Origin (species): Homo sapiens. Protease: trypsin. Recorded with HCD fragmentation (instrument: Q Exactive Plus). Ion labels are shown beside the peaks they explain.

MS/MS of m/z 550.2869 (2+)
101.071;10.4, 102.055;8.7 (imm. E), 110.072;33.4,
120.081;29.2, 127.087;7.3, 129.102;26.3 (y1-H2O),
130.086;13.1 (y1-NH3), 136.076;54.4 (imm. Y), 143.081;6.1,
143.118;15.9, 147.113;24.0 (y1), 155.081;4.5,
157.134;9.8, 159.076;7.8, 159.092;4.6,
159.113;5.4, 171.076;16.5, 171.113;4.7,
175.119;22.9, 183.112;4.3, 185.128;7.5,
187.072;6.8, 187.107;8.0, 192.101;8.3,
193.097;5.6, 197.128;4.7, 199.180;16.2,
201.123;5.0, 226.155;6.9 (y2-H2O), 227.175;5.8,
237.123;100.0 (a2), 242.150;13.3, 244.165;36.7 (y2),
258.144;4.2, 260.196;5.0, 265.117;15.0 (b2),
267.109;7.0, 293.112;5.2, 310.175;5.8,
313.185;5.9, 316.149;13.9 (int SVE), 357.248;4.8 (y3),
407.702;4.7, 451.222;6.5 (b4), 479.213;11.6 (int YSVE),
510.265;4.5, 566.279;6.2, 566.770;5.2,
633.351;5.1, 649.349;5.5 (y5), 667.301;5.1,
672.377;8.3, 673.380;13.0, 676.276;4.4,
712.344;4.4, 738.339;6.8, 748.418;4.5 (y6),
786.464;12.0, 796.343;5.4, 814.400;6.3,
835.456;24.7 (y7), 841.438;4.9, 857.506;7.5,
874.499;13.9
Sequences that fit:
* TYSVEYLPK [high]
Mods: none; Calculated mass: 1098.5597 Da; Share of listed intensity explained: 46%; Bonds covered: 6 of 8; Organism: Homo sapiens; Order not shown by the fragments: T1-Y2, E5-Y6